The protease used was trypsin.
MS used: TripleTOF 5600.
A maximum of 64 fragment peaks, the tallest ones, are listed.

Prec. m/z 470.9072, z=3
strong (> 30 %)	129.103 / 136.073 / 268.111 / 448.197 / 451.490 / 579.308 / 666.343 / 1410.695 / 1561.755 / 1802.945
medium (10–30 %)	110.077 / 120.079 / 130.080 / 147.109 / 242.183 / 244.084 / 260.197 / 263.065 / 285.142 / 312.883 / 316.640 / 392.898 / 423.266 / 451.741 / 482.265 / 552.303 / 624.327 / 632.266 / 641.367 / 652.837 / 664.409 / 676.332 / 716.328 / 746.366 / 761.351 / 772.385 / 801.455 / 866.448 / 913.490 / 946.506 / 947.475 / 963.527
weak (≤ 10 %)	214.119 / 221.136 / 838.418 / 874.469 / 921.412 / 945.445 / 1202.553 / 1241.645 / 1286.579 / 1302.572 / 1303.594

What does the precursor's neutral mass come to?
The value is 1409.700 Da, the product of (m/z − 1.00728) and 3.

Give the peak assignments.
260.197 [y(2)+], 423.266 [y(3)+], 552.303 [y(4)+], 666.343 [y(5)+], 866.448 [y(7)+], 963.527 [y(8)+], 482.265 [y(8)++], 624.327 [y(10)++], 448.197 [b(3)+], 316.640 [b(5)++], 129.103 [y(1)-H2O+], 946.506 [y(8)-NH3+], 120.079 [immonium F], 136.073 [immonium Y]

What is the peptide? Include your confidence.
YFHPSINEYLK
Assignment confidence: almost certain

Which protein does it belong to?
Fructose-1,6-bisphosphatase isozyme 2 (A0A8C4I3W4), residues 232 to 242.

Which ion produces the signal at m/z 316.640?
Ion b(5)++ is the peak at m/z 316.640: the first 5 residues (YFHPS), charge 2+.

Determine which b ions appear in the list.
b3 and b5.

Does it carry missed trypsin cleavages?
The peptide contains none.